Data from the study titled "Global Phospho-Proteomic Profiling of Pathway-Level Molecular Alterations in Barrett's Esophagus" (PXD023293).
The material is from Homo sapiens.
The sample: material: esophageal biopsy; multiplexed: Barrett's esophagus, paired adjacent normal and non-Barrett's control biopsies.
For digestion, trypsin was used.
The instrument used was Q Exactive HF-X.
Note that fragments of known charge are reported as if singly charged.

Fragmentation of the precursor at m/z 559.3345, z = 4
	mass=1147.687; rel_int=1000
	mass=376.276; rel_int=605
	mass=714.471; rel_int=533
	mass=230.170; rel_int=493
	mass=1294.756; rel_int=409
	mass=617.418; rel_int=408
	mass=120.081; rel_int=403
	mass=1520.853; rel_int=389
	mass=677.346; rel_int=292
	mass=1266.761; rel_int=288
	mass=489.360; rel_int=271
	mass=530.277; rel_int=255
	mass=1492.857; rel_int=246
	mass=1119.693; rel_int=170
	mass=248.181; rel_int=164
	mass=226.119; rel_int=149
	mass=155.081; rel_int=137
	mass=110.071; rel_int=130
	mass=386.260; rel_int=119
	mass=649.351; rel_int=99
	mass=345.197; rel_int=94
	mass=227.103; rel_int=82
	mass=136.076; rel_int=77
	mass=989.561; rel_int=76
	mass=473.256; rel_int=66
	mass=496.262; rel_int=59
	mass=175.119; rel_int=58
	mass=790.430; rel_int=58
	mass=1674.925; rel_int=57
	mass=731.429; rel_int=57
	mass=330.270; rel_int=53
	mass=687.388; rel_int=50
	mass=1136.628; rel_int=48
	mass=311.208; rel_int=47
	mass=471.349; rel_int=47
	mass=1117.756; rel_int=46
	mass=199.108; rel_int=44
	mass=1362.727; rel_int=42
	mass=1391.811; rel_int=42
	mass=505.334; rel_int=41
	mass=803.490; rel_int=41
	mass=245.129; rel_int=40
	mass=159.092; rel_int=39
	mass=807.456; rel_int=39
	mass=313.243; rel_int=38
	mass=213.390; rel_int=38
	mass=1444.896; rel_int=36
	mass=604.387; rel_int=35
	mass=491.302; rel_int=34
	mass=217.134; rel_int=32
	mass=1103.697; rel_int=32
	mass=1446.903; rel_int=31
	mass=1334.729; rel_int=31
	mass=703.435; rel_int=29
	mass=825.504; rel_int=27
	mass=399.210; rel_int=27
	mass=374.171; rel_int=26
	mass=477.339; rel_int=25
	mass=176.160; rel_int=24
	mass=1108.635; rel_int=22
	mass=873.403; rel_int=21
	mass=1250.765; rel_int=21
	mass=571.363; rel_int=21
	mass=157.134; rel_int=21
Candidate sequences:
#1 [+229.1629]-DQGFIK[+229.1629]FPEPGAIK[+229.1629] | near certain, 99%
PTMs: a TMT 6/10/11-plex tag on the N-terminus, a TMT 6/10/11-plex tag on K6 and a TMT 6/10/11-plex tag on K14; Formula: C97[13C]12H171N20[15N]3O26; Mass error: +0.4 ppm; Intensity explained: 82%; From protein: Small proline-rich protein 3 (SPRR3, Q9UBC9); Protein positions: 119-132; Protein's organism: Homo sapiens; Precursor neutral mass: 2233.309 Da; Specificity: one end was not made by the enzyme; Order not shown by the fragments: none
Fragment matches:
Imm-F 120.081
internal-PG 155.081
internal-PE-CO 199.108
internal-FP-CO 217.134
internal-PGA 226.119
internal-PE 227.103
tag ion 230.170
internal-FP 245.129
b1 345.197
internal-FPE 374.171
y1 376.276
y2-H2O 471.349
b2 473.256
internal-K[+229.1629]F-CO 477.339
y2 489.360
internal-K[+229.1629]F 505.334
b3 530.277
y4 617.418
a4 649.351
b4 677.346
y5 714.471
internal-K[+229.1629]FPE 731.429
b5 790.430
y6-H2O 825.504
a6 1119.693
b6 1147.687
a7 1266.761
b7 1294.756
b8 1391.811
y9 1444.896
a9 1492.857
b9 1520.853
b11 1674.925